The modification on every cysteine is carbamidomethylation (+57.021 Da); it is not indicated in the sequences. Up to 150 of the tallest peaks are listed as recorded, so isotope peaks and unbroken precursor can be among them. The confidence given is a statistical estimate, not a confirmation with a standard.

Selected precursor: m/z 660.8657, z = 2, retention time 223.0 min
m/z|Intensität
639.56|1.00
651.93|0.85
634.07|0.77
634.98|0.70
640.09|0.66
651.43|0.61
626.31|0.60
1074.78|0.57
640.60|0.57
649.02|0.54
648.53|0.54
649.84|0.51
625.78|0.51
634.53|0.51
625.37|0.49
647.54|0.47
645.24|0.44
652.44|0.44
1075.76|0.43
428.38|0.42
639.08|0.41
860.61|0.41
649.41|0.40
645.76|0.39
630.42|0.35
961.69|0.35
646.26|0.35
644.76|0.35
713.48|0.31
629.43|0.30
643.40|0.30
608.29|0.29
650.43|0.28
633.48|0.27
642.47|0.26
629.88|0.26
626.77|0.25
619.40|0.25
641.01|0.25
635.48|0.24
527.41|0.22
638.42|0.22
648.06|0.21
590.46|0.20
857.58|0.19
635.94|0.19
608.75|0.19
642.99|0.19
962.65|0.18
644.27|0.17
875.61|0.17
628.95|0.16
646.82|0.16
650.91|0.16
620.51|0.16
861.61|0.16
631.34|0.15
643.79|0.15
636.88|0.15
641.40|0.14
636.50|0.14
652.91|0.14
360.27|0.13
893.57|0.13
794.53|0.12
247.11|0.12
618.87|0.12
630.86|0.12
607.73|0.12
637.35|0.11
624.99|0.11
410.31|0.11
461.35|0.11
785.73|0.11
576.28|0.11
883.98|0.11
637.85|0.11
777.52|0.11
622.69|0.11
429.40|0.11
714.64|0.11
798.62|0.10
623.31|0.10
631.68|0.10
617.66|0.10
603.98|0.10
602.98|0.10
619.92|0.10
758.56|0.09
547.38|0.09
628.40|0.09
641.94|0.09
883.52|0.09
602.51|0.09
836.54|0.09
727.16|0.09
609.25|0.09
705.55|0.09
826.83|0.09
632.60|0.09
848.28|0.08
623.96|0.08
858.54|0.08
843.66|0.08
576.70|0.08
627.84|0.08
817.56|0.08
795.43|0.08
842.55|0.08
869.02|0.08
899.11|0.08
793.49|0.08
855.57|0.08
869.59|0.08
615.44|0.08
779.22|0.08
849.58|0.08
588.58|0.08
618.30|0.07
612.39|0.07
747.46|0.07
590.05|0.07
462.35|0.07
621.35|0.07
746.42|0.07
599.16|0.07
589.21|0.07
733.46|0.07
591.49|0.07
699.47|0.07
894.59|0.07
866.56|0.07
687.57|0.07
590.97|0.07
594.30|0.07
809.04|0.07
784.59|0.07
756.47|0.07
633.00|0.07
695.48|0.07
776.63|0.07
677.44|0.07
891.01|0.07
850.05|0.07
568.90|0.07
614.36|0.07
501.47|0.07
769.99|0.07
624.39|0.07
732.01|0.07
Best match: IM[+15.9949]VTFSVVPSPK (confidence 90%)
Molecular formula: C61H101N13O17S; Calculated monoisotopic mass: 1319.7159 Da; Error: +0.7 ppm; Bond coverage: 6 of 11; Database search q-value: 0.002; Observed mass: 1319.717 Da
Interpreted peaks: 360.27 b3; 428.38 y4; 429.40 y4 iso1; 461.35 b4; 527.41 y5; 590.46 b5-H2O; 608.29 b5; 626.31 y6; 651.93 parent-H2O++; 677.44 b6-H2O; 713.48 y7; 714.64 y7 iso1; 776.63 b7-H2O; 794.53 b7; 860.61 y8; 861.61 y8 iso1; 875.61 b8-H2O; 893.57 b8; 894.59 b8 iso1; 961.69 y9; 962.65 y9 iso1

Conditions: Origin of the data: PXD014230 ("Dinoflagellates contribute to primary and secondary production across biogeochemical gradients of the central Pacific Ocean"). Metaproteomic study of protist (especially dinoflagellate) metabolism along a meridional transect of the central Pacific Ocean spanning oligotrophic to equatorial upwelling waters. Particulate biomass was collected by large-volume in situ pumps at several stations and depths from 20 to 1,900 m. The protease used was trypsin. Instrument of acquisition: Orbitrap Fusion. Low-resolution MS/MS; allow 0.5 m/z on fragment masses.